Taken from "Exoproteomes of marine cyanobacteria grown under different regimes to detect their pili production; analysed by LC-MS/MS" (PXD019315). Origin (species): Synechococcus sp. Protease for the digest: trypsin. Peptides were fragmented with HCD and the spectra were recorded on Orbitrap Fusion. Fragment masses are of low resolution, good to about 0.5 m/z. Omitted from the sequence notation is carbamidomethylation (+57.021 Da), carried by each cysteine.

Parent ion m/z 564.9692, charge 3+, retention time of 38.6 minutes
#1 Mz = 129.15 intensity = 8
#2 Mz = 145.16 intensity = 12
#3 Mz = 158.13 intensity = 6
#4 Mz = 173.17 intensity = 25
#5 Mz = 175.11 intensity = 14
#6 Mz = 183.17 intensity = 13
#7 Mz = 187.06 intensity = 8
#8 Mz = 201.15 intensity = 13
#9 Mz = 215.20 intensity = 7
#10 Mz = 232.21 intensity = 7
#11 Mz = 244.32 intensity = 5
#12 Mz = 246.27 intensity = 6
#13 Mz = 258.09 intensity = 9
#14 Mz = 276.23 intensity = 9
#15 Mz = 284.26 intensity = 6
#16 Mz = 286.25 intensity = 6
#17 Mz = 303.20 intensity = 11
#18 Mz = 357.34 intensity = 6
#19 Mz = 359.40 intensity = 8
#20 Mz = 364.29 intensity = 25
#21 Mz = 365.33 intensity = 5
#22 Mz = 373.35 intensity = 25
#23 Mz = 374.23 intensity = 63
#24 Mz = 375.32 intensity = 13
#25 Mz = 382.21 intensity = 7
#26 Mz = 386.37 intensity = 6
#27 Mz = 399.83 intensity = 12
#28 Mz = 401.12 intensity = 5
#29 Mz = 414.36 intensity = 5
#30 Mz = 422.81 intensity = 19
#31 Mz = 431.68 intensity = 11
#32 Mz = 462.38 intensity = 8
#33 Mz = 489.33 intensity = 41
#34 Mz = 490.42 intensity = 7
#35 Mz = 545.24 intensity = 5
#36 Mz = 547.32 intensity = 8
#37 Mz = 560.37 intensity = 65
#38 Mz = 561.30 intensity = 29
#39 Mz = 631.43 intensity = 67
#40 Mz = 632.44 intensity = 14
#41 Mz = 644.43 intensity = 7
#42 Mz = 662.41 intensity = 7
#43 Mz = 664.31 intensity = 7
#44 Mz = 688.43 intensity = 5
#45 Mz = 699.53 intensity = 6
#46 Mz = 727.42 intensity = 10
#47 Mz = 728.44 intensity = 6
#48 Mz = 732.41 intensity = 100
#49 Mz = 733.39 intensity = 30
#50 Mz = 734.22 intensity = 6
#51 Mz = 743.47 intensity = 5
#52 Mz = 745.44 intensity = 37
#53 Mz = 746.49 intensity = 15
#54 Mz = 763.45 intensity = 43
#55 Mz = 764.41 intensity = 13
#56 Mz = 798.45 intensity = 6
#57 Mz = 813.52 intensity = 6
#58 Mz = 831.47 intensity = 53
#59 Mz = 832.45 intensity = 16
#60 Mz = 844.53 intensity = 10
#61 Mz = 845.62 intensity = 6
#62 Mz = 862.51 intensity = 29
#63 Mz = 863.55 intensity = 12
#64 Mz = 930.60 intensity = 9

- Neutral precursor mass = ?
  With 1.00728 as the proton mass, (m/z − 1.00728) × 3 = 1691.886 Da.

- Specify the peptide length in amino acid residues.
  The peptide is 17 residues long.

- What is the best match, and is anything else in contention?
  M[Oxidation]KSVVTTVVTAADAAGR, confident, 99%

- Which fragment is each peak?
  158.13 -> y1-17; 175.11 -> y1; 215.20 -> y2-17; 232.21 -> y2; 258.09 -> b2-18; 276.23 -> b2; 286.25 -> y3-17; 303.20 -> y3; 374.23 -> y4; 375.32 -> y4+i; 382.21 -> b7(2+); 422.81 -> b8-18(2+); 431.68 -> b8(2+); 462.38 -> b4; 489.33 -> y5; 490.42 -> y5+i; 560.37 -> y6; 631.43 -> y7; 632.44 -> y7+i; 644.43 -> b6-18; 662.41 -> b6; 732.41 -> y8; 733.39 -> y8+i; 745.44 -> b7-18; 746.49 -> b7-18+i; 763.45 -> b7; 764.41 -> b7+i; 831.47 -> y9; 832.45 -> y9+i; 844.53 -> b8-18; 845.62 -> b8-18+i; 862.51 -> b8; 863.55 -> b8+i; 930.60 -> y10

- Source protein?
  Bleomycin hydrolase (C7K08_00675, A0A2P7EI84, Synechococcus lacustris), residues 1 to 17.